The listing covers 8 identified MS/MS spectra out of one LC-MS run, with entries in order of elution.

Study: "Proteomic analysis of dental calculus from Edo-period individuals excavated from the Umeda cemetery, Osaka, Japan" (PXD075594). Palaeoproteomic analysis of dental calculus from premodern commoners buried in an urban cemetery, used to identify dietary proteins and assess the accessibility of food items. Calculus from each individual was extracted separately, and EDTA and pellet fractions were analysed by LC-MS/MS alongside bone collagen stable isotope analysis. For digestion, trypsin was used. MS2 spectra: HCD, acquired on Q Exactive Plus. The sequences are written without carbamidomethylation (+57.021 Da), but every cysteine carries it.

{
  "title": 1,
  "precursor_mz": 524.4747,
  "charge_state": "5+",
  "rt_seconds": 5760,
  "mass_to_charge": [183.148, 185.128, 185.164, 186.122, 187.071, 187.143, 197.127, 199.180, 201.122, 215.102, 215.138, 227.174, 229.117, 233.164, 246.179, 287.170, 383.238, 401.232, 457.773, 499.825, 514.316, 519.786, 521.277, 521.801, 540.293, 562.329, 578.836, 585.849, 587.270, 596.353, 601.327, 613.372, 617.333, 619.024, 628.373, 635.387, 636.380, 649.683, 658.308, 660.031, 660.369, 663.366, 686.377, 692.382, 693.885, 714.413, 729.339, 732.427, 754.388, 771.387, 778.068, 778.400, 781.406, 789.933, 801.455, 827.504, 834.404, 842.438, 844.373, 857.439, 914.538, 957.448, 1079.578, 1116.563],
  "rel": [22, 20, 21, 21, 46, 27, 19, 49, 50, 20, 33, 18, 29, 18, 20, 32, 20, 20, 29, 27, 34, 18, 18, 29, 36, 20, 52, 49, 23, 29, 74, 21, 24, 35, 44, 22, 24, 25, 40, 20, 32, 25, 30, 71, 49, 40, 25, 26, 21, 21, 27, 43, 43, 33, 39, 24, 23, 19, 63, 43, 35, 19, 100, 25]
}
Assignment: VDAASLRDDIPTFHPGDTLNVHVK via the M+1 peak
Probability: 90%
Lower-ranked matches: none
Labelled peaks: 215.102 b2 | 246.179 y2 | 383.238 y3 | 521.277 y14³⁺ | 540.293 y10²⁺ | 596.353 y5 | 754.388 y20³⁺ | 778.068 y21³⁺ | 778.400 y21³⁺ iso1 | 781.406 y14²⁺ | 1079.578 y10

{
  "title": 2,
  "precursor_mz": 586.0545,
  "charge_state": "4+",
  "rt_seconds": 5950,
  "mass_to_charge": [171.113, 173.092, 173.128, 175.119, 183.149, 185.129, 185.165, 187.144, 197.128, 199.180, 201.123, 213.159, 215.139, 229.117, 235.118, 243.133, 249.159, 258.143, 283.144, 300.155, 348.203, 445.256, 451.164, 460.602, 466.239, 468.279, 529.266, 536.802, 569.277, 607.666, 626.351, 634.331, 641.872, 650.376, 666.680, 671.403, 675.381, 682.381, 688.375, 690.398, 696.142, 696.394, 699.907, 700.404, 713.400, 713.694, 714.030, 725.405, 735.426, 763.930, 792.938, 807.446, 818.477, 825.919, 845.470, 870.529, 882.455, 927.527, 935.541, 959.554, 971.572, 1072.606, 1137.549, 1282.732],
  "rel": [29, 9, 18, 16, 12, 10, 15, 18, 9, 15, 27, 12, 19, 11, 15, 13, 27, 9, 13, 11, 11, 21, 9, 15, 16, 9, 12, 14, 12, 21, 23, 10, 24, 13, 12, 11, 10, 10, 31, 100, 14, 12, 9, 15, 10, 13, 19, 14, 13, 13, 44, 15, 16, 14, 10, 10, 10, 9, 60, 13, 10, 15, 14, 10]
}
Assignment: MGFDTVYFPPIHPIGEVHRK via the M+1 peak
Probability: 90%
Lower-ranked matches: none
Labelled peaks: 300.155 IGE internal | 348.203 PIH internal | 445.256 PPIH internal | 451.164 b4 | 460.602 y12³⁺ | 468.279 y8²⁺ | 536.802 y9²⁺ | 641.872 y11²⁺ | 650.376 y5-H2O | 690.398 y12²⁺ | 725.405 y6 | 763.930 y13²⁺ | 845.470 y14²⁺ | 935.541 y8 | 1072.606 y9 | 1282.732 y11

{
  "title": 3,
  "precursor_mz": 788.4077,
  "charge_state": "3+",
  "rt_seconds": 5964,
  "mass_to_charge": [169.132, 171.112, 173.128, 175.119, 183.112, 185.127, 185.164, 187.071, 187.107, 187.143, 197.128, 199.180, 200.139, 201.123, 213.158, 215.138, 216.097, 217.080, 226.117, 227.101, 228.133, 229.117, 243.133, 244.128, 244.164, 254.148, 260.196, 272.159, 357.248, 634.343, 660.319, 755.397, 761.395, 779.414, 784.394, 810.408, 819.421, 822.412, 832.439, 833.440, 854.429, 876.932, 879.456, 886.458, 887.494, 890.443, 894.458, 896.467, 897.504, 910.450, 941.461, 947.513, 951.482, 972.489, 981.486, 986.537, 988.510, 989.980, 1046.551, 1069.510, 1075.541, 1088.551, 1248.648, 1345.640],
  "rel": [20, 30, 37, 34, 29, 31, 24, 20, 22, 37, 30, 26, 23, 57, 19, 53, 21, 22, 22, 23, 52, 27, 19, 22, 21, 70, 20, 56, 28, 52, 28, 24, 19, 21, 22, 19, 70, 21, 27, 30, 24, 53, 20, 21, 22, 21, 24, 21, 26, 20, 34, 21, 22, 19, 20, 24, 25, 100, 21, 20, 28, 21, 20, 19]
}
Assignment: ITGLPEN(deam)QVFGSGTVLDTARMR
Probability: 85%
Lower-ranked matches: none
Labelled peaks: 175.119 y1 | 187.143 a2 | 197.128 b2-H2O | 215.138 b2 | 244.164 a3 | 254.148 b3-H2O | 272.159 b3 | 634.343 y5 | 755.397 y14²⁺ | 810.408 y15-H2O²⁺ | 819.421 y15²⁺ | 854.429 b8 | 876.932 y16²⁺ | 941.461 y17²⁺ | 989.980 y18²⁺

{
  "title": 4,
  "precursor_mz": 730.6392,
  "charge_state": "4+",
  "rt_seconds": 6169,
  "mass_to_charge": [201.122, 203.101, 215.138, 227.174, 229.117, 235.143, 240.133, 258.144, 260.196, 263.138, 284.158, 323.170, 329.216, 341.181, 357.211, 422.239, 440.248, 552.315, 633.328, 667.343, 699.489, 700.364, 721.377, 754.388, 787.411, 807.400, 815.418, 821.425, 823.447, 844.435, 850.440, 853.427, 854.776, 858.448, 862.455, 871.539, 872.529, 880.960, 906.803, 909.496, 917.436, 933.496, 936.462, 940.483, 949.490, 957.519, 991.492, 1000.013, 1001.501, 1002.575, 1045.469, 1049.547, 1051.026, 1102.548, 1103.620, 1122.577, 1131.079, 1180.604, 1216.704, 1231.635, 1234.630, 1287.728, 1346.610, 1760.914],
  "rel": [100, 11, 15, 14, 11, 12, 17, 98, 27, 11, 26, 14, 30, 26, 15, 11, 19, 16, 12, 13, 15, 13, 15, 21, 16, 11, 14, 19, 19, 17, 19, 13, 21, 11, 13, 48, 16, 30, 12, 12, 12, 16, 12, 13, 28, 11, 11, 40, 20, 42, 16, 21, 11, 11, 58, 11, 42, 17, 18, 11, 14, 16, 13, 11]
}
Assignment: SLGVTTVYVTHDQTEALTMGDRIAVLK via the M+1 peak
Probability: 99%
Lower-ranked matches: none
Labelled peaks: 201.122 b2 | 203.101 TT internal | 215.138 LT internal | 235.143 VY-CO internal | 240.133 b3-H2O | 258.144 b3 | 260.196 y2 | 263.138 VY internal | 329.216 a4 | 357.211 b4 | 440.248 b5-H2O | 552.315 y10²⁺ | 633.328 y17³⁺ | 699.489 y6 | 754.388 y20³⁺ | 787.411 y21³⁺ | 823.447 y15²⁺ | 854.776 y23³⁺ | 871.539 y8 | 880.960 y16²⁺ | 906.803 y25³⁺ | 940.483 y17-H2O²⁺ | 949.490 y17²⁺ | 991.492 y18-NH3²⁺ | 1000.013 y18²⁺ | 1002.575 y9 | 1049.547 y19²⁺ | 1103.620 y10 | 1131.079 y20²⁺ | 1180.604 y21²⁺ | 1216.704 y11 | 1287.728 y12 | 1760.914 y16

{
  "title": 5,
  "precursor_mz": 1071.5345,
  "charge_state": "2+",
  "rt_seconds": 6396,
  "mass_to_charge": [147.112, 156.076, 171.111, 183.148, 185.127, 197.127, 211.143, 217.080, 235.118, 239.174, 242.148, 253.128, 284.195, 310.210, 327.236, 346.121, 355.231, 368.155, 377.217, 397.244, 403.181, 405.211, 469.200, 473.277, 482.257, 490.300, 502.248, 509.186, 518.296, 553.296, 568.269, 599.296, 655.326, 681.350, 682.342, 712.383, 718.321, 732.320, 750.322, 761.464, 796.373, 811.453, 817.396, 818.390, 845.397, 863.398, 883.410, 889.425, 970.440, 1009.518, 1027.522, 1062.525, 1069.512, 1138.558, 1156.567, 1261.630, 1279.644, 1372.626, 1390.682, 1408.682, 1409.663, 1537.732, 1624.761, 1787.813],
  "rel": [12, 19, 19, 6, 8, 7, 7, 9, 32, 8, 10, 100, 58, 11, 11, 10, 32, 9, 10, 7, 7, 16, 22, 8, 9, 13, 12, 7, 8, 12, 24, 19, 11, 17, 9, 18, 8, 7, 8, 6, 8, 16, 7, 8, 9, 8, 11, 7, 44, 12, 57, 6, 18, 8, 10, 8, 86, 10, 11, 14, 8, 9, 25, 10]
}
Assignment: GILAYSEEPLVSSDIVTDPH
Probability: 99%
Lower-ranked matches: none
Labelled peaks: 156.076 y1 | 171.111 b2 | 183.148 PL-CO internal | 185.127 LA internal | 211.143 PL internal | 217.080 SE internal | 235.118 y2-H2O | 253.128 y2 | 284.195 b3 | 310.210 PLV internal | 327.236 a4 | 346.121 SEE internal | 355.231 b4 | 368.155 y3 | 397.244 PLVS internal | 403.181 SSDI internal | 469.200 y4 | 490.300 a5 | 509.186 YSEE internal | 518.296 b5 | 568.269 y5 | 599.296 PLVSSD internal | 681.350 y6 | 796.373 y7 | 845.397 b8-H2O | 883.410 y8 | 970.440 y9 | 1062.525 p-H2O²⁺ | 1069.512 y10 | 1261.630 y12-H2O | 1279.644 y12 | 1390.682 y13-H2O | 1408.682 y13 | 1537.732 y14 | 1624.761 y15 | 1787.813 y16

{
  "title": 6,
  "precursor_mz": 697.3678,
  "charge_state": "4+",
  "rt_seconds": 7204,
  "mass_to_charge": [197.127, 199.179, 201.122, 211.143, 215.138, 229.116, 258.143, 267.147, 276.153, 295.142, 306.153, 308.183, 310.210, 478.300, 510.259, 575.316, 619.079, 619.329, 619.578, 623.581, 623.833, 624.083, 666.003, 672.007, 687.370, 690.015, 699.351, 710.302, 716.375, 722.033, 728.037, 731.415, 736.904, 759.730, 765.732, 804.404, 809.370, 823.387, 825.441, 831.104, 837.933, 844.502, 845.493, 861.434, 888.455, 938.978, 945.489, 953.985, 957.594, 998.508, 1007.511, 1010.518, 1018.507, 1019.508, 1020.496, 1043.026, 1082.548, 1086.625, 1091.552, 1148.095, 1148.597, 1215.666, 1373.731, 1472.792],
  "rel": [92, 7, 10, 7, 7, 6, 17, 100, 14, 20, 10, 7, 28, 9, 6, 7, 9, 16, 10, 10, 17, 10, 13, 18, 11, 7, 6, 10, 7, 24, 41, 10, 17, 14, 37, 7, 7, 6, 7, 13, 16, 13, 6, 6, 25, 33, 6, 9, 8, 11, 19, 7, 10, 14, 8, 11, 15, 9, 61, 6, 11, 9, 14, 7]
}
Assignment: FFPVLPAHTTSDVGTEELLRWIEK via the M+1 peak
Probability: 99%
Lower-ranked matches: none
Labelled peaks: 197.127 PV internal | 211.143 LP internal | 258.143 y2-H2O | 267.147 a2 | 276.153 y2 | 295.142 b2 | 306.153 PAH internal | 310.210 PVL internal | 478.300 PVLPA internal | 575.316 y4 | 623.581 y22⁴⁺ | 623.833 y22⁴⁺ iso1 | 624.083 y22⁴⁺ iso2 | 672.007 y17³⁺ | 687.370 y11²⁺ | 728.037 y19³⁺ | 731.415 y5 | 736.904 y12²⁺ | 765.732 y20³⁺ | 831.104 y22³⁺ | 837.933 y14²⁺ | 844.502 y6 | 888.455 y15²⁺ | 938.978 y16²⁺ | 998.508 y17-H2O²⁺ | 1007.511 y17²⁺ | 1043.026 y18²⁺ | 1082.548 y19-H2O²⁺ | 1086.625 y8 | 1091.552 y19²⁺ | 1148.095 y20²⁺ | 1148.597 y20²⁺ iso1 | 1215.666 y9 | 1373.731 y11 | 1472.792 y12

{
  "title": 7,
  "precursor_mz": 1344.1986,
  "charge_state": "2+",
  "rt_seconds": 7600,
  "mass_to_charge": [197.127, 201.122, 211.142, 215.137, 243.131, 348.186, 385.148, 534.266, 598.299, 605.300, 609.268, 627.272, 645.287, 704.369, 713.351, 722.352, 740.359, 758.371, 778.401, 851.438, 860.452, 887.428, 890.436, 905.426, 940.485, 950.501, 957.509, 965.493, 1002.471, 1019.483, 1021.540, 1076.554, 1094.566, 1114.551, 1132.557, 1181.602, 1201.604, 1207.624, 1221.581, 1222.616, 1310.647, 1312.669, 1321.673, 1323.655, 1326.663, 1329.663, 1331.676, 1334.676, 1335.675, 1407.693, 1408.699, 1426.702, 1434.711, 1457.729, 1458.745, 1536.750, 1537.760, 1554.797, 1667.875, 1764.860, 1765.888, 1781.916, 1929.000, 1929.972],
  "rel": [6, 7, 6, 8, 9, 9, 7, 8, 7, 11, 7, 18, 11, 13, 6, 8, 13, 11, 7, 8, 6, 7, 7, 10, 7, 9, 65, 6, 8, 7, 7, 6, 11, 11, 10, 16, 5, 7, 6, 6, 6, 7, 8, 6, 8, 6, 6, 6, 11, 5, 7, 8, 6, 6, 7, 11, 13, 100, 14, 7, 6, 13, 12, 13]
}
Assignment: ELWDTLFNIPLYSHPGVVAWNSK via the M+1 peak
Probability: 90%
Lower-ranked matches: none
Labelled peaks: 211.142 IP internal | 215.137 a2 | 243.131 b2 | 348.186 y3 | 534.266 y4 | 598.299 PLYSH internal | 605.300 y5 | 627.272 b5-H2O | 645.287 b5 | 704.369 y6 | 740.359 b6-H2O | 758.371 b6 | 860.452 y8 | 887.428 b7-H2O | 905.426 b7 | 940.485 y9-NH3 | 957.509 y9 | 1002.471 b8-NH3 | 1019.483 b8 | 1021.540 y18²⁺ | 1076.554 y10-H2O | 1094.566 y10 | 1114.551 b9-H2O | 1132.557 b9 | 1181.602 y11 | 1222.616 y21²⁺ | 1326.663 y12-H2O | 1334.676 p-H2O²⁺ | 1457.729 y13 | 1458.745 y13 iso1 | 1537.760 y14-NH3 | 1554.797 y14 | 1667.875 y15 | 1781.916 y16 | 1929.000 y17

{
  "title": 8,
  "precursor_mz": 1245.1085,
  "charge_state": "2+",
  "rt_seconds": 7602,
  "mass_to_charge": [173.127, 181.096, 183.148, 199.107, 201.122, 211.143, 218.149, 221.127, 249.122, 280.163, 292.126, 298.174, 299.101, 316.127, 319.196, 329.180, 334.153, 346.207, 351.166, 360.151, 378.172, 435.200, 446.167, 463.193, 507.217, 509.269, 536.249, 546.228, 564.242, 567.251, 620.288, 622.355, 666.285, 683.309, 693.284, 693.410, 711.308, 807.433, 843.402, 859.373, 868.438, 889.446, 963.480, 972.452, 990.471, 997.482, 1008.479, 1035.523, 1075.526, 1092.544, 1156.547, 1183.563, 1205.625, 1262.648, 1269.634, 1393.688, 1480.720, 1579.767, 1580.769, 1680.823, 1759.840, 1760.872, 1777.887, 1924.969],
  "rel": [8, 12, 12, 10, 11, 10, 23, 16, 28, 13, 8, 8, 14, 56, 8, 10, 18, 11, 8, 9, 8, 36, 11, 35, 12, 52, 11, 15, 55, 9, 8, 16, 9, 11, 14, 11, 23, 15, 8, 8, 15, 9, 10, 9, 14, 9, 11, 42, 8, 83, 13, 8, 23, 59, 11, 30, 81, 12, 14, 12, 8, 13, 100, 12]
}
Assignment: TFWEFPTVSMGLGPMNAIYQAK via the M+1 peak
Probability: 99%
Lower-ranked matches: none
Labelled peaks: 181.096 PT-H2O internal | 199.107 PT internal | 201.122 y2-NH3 | 218.149 y2 | 221.127 a2 | 249.122 b2 | 280.163 PTV-H2O internal | 292.126 YQ internal | 298.174 PTV internal | 316.127 WE internal | 329.180 y3-NH3 | 334.153 FW internal | 346.207 y3 | 435.200 b3 | 463.193 FWE internal | 509.269 y4 | 536.249 a4 | 546.228 b4-H2O | 564.242 b4 | 622.355 y5 | 711.308 b5 | 807.433 y7 | 889.446 y17²⁺ | 990.471 b8-H2O | 1008.479 b8 | 1035.523 y9 | 1075.526 y10-NH3 | 1092.544 y10 | 1205.625 y11 | 1262.648 y12 | 1393.688 y13 | 1480.720 y14 | 1680.823 y16 | 1760.872 y17-NH3 | 1777.887 y17 | 1924.969 y18